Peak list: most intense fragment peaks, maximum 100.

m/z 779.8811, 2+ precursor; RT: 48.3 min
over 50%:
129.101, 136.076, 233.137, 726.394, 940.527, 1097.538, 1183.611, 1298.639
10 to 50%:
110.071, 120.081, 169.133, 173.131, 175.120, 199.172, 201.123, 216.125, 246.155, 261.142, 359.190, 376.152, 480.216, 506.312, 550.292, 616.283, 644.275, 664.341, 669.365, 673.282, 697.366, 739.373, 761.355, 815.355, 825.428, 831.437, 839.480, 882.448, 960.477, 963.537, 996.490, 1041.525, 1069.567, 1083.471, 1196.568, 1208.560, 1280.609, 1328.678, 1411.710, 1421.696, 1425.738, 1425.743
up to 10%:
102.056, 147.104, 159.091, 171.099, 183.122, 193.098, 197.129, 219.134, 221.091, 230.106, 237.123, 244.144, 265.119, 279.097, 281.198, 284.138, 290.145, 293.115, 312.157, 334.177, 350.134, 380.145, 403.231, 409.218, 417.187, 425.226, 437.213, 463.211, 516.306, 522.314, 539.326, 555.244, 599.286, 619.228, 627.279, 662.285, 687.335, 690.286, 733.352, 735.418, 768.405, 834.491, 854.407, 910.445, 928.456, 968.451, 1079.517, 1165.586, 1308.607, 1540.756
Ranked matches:
1) M(ox)IDNETLGYFIAR, probability 99%
Mods: oxidation on M1; Elemental formula: C69H107N17O22S; Mass error: -1.3 ppm; Explained intensity: 39%; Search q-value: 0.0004; Neutral mass: 1557.748 Da; Residues whose order the peaks leave open: F10-I11
Assignments:
immonium E: 102.056
immonium F: 120.081
immonium Y: 136.076
y1: 175.120
b2-CH4SO: 197.129
y2: 246.155
b3-CH4SO: 312.157
b3: 376.152
y4: 506.312
b5-CH4SO: 555.244
b5: 619.228
y5: 669.365
y12-H2O++: 697.366
y6: 726.394
b7-H2O: 815.355
y7: 839.480
y8: 940.527
y9: 1069.567
y10-H2O: 1165.586
y10: 1183.611
y11-H2O: 1280.609
y11: 1298.639
y12: 1411.710
Probably mixed in: LGYETNGGAFFLDR (2+), giving y2 290.145, b3 334.177, y3 403.231, y6 768.405, y7 825.428, y8 882.448, y9 996.490, y10 1097.538

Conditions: Protein digestion was performed with trypsin.